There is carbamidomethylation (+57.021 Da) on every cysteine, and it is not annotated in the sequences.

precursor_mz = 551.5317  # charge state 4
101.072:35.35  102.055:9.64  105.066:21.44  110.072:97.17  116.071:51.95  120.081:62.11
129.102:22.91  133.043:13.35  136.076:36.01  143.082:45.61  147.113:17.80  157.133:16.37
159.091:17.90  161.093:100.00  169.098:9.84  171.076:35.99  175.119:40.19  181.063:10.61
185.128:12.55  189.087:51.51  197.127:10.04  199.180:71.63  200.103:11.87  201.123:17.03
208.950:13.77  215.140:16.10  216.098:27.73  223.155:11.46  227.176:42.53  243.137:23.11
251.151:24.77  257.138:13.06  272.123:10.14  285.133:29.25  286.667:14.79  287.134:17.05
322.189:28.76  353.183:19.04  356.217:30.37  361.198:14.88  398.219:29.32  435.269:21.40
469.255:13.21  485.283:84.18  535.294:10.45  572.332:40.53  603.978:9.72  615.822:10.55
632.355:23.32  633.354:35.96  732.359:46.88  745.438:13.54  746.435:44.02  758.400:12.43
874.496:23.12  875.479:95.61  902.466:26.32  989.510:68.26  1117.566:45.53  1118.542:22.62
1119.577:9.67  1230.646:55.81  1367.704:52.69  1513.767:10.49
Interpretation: TSTSQAIFHLQSGICHLFR (99%)
Calculated mass: 2202.1004 Da | Precursor error: -1.2 ppm | Share of listed intensity explained: 54% | Species: Rattus norvegicus | Stretches of unproven order: T1-S2, T3-F8, G13-I14
Ions assigned: 101.072 (imm(Q)), 110.072 (imm(H)), 120.081 (imm(F)), 133.043 (imm(C(cam))), 157.133 (internal-AI-CO), 161.093 (a2+), 171.076 (b2-H2O+), 175.119 (y1+), 185.128 (internal-AI), 189.087 (b2+), 200.103 (internal-QA), 216.098 (internal-SQ), 223.155 (internal-HL-CO), 251.151 (internal-HL), 257.138 (internal-FH-CO), 272.123 (b3-H2O+), 285.133 (internal-FH), 286.667 (y4++), 287.134 (internal-SQA), 322.189 (y2+), 398.219 (internal-IFH), 435.269 (y3+), 469.255 (internal-AIFH), 572.332 (y4+), 615.822 (y10++), 732.359 (y5+), 902.466 (y7+), 989.510 (y8+), 1117.566 (y9+), 1230.646 (y10+), 1367.704 (y11+)

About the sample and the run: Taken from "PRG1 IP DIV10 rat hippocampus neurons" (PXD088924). The sample was obtained from Rattus norvegicus. Experimental condition: material: primary hippocampal neurons, immunoprecipitate; time: 10 days in vitro. Proteolysis: trypsin. These spectra were measured on Q Exactive HF-X. Charge deconvolution was applied to those fragments whose charge was readable.